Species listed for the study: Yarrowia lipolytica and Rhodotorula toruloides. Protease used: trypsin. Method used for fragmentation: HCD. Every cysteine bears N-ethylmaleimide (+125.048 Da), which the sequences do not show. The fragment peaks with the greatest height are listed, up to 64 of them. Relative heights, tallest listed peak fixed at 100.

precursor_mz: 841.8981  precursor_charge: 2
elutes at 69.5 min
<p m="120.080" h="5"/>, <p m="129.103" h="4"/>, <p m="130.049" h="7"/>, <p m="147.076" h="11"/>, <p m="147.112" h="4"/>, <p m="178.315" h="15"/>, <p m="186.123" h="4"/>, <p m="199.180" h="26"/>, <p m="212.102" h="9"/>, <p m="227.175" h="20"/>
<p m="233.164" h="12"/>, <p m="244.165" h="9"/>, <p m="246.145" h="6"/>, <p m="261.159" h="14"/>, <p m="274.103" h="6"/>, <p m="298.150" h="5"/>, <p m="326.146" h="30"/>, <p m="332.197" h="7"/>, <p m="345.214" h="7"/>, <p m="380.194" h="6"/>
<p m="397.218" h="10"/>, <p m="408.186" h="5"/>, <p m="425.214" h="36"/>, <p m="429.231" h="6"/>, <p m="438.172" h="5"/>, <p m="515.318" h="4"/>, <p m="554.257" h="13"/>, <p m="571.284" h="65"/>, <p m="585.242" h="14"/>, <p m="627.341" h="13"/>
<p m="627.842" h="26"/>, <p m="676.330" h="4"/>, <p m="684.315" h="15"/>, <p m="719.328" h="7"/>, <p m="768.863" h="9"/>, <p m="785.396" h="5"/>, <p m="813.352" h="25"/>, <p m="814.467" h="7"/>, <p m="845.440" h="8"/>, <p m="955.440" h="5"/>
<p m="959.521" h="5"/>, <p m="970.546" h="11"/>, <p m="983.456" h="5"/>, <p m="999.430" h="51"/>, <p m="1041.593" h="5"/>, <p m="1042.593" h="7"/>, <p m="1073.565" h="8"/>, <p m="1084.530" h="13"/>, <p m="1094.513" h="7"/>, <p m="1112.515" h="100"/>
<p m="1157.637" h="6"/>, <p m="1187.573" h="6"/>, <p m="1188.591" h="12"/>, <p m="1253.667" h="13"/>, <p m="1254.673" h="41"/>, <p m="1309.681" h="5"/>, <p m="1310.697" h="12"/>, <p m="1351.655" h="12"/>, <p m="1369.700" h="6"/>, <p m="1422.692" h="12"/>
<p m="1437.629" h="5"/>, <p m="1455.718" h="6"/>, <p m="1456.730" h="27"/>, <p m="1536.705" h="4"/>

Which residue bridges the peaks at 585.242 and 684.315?
Delta = 99.073; match: valine (V) (residue mass 99.068).

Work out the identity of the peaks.
m/z 147.076: y1
m/z 246.145: y2
m/z 571.284: y5
m/z 438.172: b4
m/z 585.242: b5
m/z 684.315: b6
m/z 813.352: b7
m/z 999.430: b8
m/z 1112.515: b9
m/z 719.328: b12(2+)
m/z 1536.705: b13
m/z 768.863: b13(2+)
m/z 130.049: y1-NH3
m/z 554.257: y5-NH3
m/z 1094.513: b9-H2O
m/z 212.102: internal PN
m/z 326.146: internal PNN
m/z 425.214: internal PNNV
m/z 120.080: imm F

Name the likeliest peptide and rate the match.
NADHFVEWIPNNVQ (0.99)

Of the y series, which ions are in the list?
y1, y2 and y5.

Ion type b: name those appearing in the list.
b4, b5, b6, b7, b8, b9, b12 and b13.